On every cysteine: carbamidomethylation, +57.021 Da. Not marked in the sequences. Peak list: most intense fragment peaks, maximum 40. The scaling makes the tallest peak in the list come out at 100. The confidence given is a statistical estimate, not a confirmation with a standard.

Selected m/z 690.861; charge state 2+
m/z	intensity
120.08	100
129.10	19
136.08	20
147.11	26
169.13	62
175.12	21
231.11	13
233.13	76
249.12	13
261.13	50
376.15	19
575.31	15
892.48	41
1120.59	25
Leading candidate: M(ox)LDLGFLADIEK
Probability correct: 0.90
Formula: C62H101N13O20S
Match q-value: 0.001
Labelled peaks:
120.08	100	imm(F)
129.10	19	y(1)-H2O
136.08	20	unassigned
147.11	26	y(1)
169.13	62	unassigned
175.12	21	unassigned
231.11	13	unassigned
233.13	76	a(2)
249.12	13	unassigned
261.13	50	b(2)
376.15	19	b(3)
575.31	15	y(5)
892.48	41	y(8)
1120.59	25	y(10)

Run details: The sample originates from Microbacterium sp. The sample: strain: HG3. The peptides come from proteins digested with trypsin. Instrument for these spectra: Q Exactive HF.